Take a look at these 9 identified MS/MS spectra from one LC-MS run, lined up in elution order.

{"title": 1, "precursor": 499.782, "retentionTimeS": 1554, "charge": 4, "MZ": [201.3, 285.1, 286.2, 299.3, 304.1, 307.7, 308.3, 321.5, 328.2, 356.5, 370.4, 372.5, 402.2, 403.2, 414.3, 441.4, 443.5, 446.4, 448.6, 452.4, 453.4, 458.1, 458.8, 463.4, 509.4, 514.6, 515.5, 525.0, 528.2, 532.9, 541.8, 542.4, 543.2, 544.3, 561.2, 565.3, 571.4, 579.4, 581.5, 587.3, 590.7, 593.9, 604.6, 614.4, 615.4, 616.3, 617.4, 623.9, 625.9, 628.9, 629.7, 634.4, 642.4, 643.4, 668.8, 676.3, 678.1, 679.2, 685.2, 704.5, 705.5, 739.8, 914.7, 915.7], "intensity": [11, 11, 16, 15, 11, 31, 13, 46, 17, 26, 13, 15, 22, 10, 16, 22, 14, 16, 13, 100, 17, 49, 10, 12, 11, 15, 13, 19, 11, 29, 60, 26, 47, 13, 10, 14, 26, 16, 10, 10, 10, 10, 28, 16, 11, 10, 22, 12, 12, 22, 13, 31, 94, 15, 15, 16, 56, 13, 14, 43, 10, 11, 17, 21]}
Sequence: REKEVPTEIPLSSKPSAK
Chance of being right: 99%
Runners-up: none
Modified residues: none
Fragment ions: [(452.4, "y13+++"), (642.4, "b5"), (541.8, "b9++"), (678.1, "y13++"), (458.1, "y9++"), (704.5, "y7"), (617.4, "y6"), (402.2, "y4"), (414.3, "b3"), (614.4, "a5 or y17+++"), (286.2, "b2"), (514.6, "y10++"), (643.4, "b5 isotope"), (370.4, "b6++"), (590.7, "b10++"), (705.5, "y7 isotope")]

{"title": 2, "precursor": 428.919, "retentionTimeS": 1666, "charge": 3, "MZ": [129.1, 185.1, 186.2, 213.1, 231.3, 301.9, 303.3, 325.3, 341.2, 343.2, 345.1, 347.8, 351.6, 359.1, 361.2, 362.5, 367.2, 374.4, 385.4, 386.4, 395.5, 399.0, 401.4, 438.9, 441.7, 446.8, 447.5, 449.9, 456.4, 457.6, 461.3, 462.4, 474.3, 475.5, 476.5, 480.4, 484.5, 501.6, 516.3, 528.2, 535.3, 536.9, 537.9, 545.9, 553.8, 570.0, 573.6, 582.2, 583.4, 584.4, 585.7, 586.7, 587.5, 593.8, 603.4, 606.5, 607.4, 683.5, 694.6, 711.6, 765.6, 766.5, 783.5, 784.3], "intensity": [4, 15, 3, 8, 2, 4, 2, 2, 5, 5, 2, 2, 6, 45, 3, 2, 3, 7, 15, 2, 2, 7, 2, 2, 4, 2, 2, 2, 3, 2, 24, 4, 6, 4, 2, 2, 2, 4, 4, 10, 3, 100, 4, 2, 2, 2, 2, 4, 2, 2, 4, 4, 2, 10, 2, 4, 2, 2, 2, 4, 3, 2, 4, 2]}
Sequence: VIIRDNLSAQR
Chance of being right: 95%
Runners-up: none
Modified residues: none
Fragment ions: [(536.9, "y9++"), (461.3, "y4"), (185.1, "a2"), (528.2, "y9-H2O++ or y9-NH3++"), (213.1, "b2"), (374.4, "y3"), (462.4, "y4 isotope"), (711.6, "b6"), (456.4, "b8++"), (480.4, "y8++")]

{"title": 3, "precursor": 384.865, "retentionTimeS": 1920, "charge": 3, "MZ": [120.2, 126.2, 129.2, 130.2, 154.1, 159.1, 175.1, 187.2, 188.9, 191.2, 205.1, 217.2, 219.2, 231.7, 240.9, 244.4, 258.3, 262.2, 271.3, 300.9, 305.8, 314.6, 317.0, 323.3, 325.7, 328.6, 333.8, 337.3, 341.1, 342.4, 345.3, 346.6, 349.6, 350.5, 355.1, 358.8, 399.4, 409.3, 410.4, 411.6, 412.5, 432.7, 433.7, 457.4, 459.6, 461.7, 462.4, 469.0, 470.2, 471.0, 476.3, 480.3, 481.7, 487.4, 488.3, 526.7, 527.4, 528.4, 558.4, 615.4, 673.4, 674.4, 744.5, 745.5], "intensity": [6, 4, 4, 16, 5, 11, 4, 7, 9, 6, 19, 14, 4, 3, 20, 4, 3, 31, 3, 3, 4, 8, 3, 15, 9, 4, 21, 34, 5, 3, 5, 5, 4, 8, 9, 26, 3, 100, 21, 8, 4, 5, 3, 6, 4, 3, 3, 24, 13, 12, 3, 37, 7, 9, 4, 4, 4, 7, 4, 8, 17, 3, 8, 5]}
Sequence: SEKAAWAFSR
Chance of being right: 99%
Runners-up: none
Modified residues: none
Fragment ions: [(409.3, "y3"), (480.3, "y4"), (337.3, "b6++"), (262.2, "y2"), (469.0, "y8++"), (410.4, "y3 isotope"), (333.8, "y5++"), (240.9, "y4++"), (673.4, "b6"), (217.2, "b2"), (159.1, "imm. W"), (487.4, "b5"), (744.5, "b7"), (120.2, "imm. F"), (345.3, "b3"), (488.3, "b5 isotope"), (175.1, "y1"), (674.4, "b6 isotope")]

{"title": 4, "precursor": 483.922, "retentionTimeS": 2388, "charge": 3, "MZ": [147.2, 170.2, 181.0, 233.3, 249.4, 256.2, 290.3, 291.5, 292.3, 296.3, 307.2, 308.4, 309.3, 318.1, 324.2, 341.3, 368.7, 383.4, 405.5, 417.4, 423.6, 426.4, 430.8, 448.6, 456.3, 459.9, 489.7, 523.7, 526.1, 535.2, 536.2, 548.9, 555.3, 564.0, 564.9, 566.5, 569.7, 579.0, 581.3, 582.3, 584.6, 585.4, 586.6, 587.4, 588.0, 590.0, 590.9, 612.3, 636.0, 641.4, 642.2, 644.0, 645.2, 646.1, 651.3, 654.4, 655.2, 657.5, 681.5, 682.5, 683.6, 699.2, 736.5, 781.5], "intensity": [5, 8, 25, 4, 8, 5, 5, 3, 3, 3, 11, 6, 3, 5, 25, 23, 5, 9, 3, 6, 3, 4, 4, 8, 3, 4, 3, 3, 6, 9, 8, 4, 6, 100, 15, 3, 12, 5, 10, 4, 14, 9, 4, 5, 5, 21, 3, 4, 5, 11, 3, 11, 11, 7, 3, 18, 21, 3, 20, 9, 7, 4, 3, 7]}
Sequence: YC(cam)GPYKPPNILK
Chance of being right: 99%
Runners-up: none
Modified residues: carbamidomethylation on C2
Fragment ions: [(564.0, "y10++"), (324.2, "b2"), (341.3, "y6++"), (681.5, "y6"), (584.6, "y5"), (641.4, "b5"), (682.5, "y6 isotope"), (535.2, "y9++"), (147.2, "y1"), (405.5, "y7++"), (642.2, "b5 isotope"), (296.3, "a2")]

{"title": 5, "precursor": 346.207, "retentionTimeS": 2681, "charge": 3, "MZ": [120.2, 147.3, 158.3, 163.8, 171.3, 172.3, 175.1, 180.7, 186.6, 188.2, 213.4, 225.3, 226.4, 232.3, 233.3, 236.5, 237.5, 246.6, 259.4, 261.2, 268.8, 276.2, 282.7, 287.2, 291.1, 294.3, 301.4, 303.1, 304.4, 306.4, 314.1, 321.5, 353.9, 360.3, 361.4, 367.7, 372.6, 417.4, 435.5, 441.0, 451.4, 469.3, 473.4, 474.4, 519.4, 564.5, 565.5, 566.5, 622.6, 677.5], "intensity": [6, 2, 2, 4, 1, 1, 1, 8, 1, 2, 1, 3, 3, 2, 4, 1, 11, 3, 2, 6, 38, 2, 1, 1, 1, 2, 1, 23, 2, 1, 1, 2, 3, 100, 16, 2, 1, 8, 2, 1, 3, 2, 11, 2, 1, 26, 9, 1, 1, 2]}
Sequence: FRFLIGQR
Chance of being right: 99%
Runners-up: none
Modified residues: none
Fragment ions: [(360.3, "y3"), (564.5, "b4"), (361.4, "y3 isotope"), (237.5, "y4++"), (473.4, "y4"), (565.5, "b4 isotope"), (180.7, "y3++"), (451.4, "b3"), (226.4, "b3++"), (474.4, "y4 isotope")]

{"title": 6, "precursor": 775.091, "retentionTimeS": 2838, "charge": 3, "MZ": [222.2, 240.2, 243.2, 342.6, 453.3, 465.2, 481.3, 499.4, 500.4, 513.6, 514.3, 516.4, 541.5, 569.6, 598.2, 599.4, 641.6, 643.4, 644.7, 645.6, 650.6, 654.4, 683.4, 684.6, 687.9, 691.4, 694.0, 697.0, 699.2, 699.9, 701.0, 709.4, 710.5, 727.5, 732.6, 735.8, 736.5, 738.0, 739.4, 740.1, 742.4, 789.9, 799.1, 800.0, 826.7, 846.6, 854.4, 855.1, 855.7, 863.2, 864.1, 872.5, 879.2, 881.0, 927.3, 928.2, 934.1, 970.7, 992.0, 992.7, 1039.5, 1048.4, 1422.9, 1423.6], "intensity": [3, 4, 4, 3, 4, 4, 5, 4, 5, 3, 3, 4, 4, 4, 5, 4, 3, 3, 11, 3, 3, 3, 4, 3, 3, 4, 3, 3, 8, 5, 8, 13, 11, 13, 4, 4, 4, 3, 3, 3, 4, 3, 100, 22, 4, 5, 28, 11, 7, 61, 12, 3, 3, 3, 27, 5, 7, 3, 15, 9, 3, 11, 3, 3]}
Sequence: EVLEKQPVLSQAEARELVER
Chance of being right: 99%
Runners-up: none
Modified residues: none
Fragment ions: [(799.1, "y14++"), (863.2, "y15++"), (927.3, "y16++"), (992.0, "y17++"), (709.4, "b6-H2O"), (727.5, "b6"), (1048.4, "y18++"), (644.7, "y11++"), (701.0, "y12++"), (516.4, "y4"), (872.5, "y7")]

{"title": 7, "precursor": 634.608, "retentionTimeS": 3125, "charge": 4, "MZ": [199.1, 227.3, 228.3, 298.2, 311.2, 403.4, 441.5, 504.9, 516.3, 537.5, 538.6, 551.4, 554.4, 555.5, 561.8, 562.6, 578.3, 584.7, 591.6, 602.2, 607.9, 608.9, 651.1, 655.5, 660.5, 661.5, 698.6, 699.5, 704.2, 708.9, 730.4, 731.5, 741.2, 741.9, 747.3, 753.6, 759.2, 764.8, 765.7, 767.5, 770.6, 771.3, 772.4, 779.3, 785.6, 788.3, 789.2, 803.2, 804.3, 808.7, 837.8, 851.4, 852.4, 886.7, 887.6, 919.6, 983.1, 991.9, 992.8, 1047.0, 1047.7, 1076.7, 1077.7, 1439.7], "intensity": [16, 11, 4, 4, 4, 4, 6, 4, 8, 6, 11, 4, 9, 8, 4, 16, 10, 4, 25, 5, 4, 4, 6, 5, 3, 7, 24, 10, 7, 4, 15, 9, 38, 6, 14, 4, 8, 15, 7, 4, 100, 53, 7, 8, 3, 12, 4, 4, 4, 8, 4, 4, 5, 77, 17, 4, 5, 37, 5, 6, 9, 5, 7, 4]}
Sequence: LLAQQPLPVHQPHPLVSEGFTVK
Chance of being right: 99%
Runners-up: none
Modified residues: none
Fragment ions: [(886.7, "y16++"), (991.9, "y18++"), (591.6, "y16+++"), (199.1, "a2"), (730.4, "b13++"), (788.3, "y14++"), (227.3, "b2"), (554.4, "b5"), (779.3, "b14++"), (537.5, "b5-NH3"), (1076.7, "y10"), (298.2, "b3"), (767.5, "y7"), (551.4, "y5")]

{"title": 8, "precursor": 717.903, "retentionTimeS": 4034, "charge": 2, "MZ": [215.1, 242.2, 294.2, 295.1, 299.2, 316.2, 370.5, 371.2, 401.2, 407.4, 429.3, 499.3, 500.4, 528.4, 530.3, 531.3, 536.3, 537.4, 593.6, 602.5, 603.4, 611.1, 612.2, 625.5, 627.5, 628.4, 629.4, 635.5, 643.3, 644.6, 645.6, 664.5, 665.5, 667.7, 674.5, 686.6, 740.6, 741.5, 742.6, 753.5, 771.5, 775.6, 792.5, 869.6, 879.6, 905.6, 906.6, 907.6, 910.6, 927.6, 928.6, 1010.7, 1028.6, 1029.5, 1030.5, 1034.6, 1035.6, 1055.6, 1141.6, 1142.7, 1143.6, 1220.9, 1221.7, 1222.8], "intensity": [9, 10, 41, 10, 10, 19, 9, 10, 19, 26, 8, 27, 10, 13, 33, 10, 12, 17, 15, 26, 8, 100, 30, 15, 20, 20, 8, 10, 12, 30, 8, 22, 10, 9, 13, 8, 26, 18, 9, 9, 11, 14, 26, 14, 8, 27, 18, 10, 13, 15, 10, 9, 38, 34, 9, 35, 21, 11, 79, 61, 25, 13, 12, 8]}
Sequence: TLWEIQKELKF
Chance of being right: 99%
Runners-up: none
Modified residues: none
Fragment ions: [(611.1, "y9++"), (1141.6, "b9"), (1142.7, "b9 isotope"), (294.2, "y2"), (1028.6, "b8"), (1034.6, "y8"), (530.3, "b4"), (905.6, "y7"), (407.4, "y3"), (792.5, "y6"), (664.5, "y5"), (1035.6, "y8 isotope"), (401.2, "b3"), (906.6, "y7 isotope"), (536.3, "y4"), (643.3, "b5"), (771.5, "b6"), (665.5, "y5 isotope"), (531.3, "b4 isotope"), (215.1, "b2"), (753.5, "b6-H2O"), (1010.7, "b8-H2O")]

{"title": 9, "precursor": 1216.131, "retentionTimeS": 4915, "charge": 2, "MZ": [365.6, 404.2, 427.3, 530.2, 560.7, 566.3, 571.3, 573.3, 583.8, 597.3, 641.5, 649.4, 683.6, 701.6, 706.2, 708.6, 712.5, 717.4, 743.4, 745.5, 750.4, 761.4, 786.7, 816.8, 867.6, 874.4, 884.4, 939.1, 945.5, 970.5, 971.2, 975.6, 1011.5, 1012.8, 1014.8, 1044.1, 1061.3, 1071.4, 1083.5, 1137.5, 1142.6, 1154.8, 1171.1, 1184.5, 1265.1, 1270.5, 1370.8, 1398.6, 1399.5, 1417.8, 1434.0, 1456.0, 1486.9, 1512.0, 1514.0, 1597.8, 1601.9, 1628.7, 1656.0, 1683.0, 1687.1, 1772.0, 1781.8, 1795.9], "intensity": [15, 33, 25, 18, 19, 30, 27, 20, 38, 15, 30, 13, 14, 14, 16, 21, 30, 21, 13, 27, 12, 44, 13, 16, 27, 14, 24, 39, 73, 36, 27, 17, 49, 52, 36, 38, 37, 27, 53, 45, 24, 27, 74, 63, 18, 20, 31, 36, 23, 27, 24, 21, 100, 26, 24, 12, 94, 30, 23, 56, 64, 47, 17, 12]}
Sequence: IAAFADAAVDPIDFPTAPAYAVPK
Chance of being right: 90%
Runners-up: none
Modified residues: none
Fragment ions: [(1486.9, "y14"), (1601.9, "y15"), (945.5, "b10"), (1772.0, "y17"), (1014.8, "y10"), (1417.8, "b14"), (571.3, "b6-H2O"), (745.5, "y7")]

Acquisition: Taxon: Sus scrofa domesticus. Recorded for this sample: strain: Pietrain; material: epididymal spermatozoa; health: mature fertile; fraction: gel band 14; extract: SDS extraction, SDS-PAGE in-gel tryptic digest. Proteolytic enzyme: trypsin. Spectra from LTQ Orbitrap Velos, fragmentation method CID. The fragment scans are low resolution (about ±0.5 m/z).